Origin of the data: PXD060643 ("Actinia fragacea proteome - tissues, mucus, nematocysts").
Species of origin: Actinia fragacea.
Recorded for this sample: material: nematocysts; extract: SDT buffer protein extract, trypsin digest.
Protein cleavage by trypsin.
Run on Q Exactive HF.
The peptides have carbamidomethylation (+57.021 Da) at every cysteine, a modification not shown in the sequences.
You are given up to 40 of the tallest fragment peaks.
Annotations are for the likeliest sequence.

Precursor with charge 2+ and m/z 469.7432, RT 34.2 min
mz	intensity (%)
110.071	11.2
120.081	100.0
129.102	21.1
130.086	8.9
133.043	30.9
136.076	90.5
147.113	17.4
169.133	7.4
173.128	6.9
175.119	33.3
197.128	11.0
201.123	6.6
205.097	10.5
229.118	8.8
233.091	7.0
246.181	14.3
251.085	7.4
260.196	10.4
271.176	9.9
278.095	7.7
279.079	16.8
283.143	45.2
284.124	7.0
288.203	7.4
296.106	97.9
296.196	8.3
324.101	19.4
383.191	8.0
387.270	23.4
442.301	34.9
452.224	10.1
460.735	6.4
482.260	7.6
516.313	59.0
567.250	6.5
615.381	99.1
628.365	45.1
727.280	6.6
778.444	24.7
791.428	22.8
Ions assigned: 133.04 a1, 136.08 imm Y, 175.12 y1, 201.12 VE-CO internal, 229.12 VE internal, 271.18 y2-NH3, 288.20 y2, 296.11 a2, 324.10 b2, 387.27 y3, 460.74 prec-H2O^2, 516.31 y4, 615.38 y5, 778.44 y6
Ranking:
* CYVEVIR [99%]
PTMs: only the fixed ones
Calculated mass: 937.4691 Da
Error: +2.9 ppm
Cleavages seen: 6 of 6
Protein match: Golgi apparatus protein 1-like isoform X1 (LOC116292546, A0A6P8HIS0)
Neutral mass: 937.472 Da
Residues the ladder does not order: none